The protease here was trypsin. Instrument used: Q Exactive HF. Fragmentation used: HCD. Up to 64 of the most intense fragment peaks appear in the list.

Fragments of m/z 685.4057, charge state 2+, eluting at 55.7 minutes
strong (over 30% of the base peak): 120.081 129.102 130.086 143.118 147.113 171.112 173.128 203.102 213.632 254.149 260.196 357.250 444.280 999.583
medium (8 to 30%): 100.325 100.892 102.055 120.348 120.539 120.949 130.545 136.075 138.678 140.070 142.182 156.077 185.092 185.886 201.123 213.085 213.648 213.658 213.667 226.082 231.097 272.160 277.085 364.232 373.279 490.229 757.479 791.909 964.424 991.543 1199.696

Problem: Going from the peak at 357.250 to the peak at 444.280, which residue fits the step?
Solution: Difference 87.030, in line with serine (S) (residue mass 87.032).

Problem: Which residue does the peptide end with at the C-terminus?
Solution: Lysine (K).

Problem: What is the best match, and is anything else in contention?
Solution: AVTVNQSLLSPLK
Conf.: confident

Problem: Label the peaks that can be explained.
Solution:
* 129.102 = y1-H2O
* 130.086 = y1-NH3
* 143.118 = a2
* 147.113 = y1
* 171.112 = b2
* 173.128 = VT-CO internal
* 185.092 = SP internal
* 201.123 = VT internal
* 254.149 = b3-H2O
* 260.196 = y2
* 272.160 = b3
* 357.250 = y3
* 444.280 = y4
* 757.479 = y7
* 999.583 = y9
* 1199.696 = y11

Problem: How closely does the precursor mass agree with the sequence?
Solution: The theoretical value, m/z 685.4061, yields a relative error of -0.6 ppm.

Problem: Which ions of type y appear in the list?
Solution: y1, y2, y3, y4, y7, y9 and y11.

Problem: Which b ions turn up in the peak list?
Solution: b2 and b3.